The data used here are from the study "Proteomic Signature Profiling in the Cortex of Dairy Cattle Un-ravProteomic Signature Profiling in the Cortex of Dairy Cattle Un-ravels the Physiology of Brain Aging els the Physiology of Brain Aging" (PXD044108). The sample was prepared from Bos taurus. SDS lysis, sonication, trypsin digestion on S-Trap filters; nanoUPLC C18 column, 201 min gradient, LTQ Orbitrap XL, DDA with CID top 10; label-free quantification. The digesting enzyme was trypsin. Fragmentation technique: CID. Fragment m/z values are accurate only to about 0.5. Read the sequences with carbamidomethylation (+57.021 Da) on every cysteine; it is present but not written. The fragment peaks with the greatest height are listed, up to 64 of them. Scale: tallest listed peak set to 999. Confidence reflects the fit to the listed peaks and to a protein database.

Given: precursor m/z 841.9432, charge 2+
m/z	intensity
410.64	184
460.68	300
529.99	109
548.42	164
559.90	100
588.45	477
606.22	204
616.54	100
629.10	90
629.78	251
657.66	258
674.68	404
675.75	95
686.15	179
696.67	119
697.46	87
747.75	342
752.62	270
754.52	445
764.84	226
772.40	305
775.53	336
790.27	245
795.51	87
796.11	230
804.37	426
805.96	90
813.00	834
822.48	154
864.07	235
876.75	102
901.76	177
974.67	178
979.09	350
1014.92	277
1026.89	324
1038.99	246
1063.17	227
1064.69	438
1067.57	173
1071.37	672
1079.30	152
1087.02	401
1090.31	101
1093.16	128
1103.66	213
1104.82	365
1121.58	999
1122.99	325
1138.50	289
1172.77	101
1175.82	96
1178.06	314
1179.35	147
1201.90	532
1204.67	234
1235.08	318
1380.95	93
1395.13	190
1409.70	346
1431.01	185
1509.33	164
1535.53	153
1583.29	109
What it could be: {"FSTLLGYFPTIMHR": "secure"}
Modified residues: none | Elemental formula: C80H119N19O19S | Matched intensity: 23% | Observed mass: 1681.872 Da | Stretches of unproven order: F1-T3, T10-R14
Assignments: y(5) at 657.66, y(6) +P at 754.52, y(7) +F at 901.76, y(8) +Y at 1064.69, y(9) +G at 1121.58, y(10) +L at 1235.08, y(11)^2+ +L at 674.68, b(9) at 1026.89, y(9)-H2O at 1103.66, y(12)-H2O at 1431.01